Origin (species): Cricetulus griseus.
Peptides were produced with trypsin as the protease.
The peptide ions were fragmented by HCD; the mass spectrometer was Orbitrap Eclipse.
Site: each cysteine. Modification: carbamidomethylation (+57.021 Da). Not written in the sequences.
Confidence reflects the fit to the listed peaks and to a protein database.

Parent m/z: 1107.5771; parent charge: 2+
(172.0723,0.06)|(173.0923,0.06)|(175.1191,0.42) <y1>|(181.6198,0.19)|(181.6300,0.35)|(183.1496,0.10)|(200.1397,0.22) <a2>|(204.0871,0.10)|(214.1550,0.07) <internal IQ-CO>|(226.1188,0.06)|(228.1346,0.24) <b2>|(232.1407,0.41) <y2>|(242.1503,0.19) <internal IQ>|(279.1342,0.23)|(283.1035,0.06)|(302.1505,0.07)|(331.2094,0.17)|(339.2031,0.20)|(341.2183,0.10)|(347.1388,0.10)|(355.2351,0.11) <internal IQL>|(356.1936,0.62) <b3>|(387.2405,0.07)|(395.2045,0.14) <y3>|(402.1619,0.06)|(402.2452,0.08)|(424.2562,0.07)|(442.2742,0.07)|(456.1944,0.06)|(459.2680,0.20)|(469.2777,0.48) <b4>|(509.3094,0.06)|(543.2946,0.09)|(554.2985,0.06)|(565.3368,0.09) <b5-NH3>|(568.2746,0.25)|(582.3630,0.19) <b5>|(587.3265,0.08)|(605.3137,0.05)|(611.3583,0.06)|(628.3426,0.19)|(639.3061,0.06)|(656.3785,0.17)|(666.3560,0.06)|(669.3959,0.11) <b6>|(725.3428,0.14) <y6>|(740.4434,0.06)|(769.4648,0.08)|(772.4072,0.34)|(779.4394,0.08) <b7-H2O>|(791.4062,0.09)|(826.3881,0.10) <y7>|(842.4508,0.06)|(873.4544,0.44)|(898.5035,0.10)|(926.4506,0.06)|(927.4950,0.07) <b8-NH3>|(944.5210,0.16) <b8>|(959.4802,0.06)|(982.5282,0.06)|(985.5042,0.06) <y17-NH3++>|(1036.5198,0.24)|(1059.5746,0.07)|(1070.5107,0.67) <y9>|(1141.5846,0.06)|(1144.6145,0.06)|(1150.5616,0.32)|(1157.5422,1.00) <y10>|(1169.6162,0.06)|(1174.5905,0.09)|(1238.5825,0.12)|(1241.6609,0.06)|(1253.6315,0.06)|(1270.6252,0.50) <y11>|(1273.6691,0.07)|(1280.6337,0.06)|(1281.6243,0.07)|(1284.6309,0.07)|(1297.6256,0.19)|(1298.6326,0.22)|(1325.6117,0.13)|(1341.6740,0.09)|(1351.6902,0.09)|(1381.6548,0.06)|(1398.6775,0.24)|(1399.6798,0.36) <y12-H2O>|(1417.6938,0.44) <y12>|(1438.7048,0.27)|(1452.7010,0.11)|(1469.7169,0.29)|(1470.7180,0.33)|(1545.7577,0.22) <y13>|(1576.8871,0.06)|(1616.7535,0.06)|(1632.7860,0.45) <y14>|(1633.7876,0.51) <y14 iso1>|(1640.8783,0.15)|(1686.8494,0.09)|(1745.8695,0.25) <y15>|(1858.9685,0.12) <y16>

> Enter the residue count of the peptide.
The peptide has 19 residues.

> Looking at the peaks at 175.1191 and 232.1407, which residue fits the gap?
Measured gap 57.0216 versus residue mass 57.0215: a match to glycine (G).

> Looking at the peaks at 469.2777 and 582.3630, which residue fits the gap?
Measured gap 113.0853 versus residue mass 113.0841: a match to leucine or isoleucine (L/I).

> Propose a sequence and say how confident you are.
NIQLLSQFISPFTGCIYGR (very high)

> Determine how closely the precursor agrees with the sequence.
Theoretical m/z = 1107.5724, thus error = +4.2 ppm.

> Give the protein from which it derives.
Small ribosomal subunit protein bS18m (Mrps18c, A0A061INU4), residues 75 to 93 (not unique: other genes encoding it, 1).

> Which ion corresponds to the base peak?
The ion y10 accounts for m/z 1157.5422: the last 10 residues (SPFTGCIYGR), charge 1+.